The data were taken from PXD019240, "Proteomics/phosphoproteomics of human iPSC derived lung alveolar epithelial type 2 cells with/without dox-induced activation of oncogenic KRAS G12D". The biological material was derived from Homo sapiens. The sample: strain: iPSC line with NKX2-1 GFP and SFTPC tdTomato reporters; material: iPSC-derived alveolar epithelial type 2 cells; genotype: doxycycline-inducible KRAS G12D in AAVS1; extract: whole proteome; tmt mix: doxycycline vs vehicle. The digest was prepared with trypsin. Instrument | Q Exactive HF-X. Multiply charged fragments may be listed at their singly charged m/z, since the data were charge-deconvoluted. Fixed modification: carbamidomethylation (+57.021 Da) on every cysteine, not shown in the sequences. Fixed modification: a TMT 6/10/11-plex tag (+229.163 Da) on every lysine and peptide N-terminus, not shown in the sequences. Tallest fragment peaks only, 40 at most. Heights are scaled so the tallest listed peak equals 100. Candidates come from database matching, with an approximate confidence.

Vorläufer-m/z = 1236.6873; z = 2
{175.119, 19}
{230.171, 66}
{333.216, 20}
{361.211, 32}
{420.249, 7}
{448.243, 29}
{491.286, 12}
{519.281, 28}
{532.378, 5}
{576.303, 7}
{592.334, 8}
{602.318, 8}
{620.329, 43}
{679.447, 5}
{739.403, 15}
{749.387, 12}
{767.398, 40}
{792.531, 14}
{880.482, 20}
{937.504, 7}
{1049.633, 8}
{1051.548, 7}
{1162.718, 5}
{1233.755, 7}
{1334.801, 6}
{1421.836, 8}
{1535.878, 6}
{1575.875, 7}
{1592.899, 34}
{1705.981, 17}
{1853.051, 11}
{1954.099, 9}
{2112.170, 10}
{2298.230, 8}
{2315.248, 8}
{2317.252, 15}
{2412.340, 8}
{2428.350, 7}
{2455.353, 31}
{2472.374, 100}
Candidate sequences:
1. MSATFIGNSTAIQELFKR: 0.98
Mods: only the fixed ones
Molecular formula: C105[13C]8H184N26[15N]2O31S
Monoisotopic mass: 2471.3612 Da
Bonds covered: 16 of 17
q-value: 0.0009
Precursor neutral mass: 2471.360 Da
Peaks accounted for:
| m/z | ion |
|---|---|
| 175.119 | y1 |
| 230.171 | intact tag |
| 333.216 | a1 |
| 361.211 | b1 |
| 420.249 | a2 |
| 448.243 | b2 |
| 491.286 | a3 |
| 519.281 | b3 |
| 532.378 | y2 |
| 592.334 | a4 |
| 602.318 | b4-H2O |
| 620.329 | b4 |
| 679.447 | y3 |
| 739.403 | a5 |
| 749.387 | b5-H2O |
| 767.398 | b5 |
| 792.531 | y4 |
| 880.482 | b6 |
| 937.504 | b7 |
| 1049.633 | y6 |
| 1051.548 | b8 |
| 1162.718 | y7 |
| 1233.755 | y8 |
| 1334.801 | y9 |
| 1421.836 | y10 |
| 1535.878 | y11 |
| 1575.875 | y12-NH3 |
| 1592.899 | y12 |
| 1705.981 | y13 |
| 1853.051 | y14 |
| 1954.099 | y15 |
| 2112.170 | y17 |
| 2472.374 | precursor |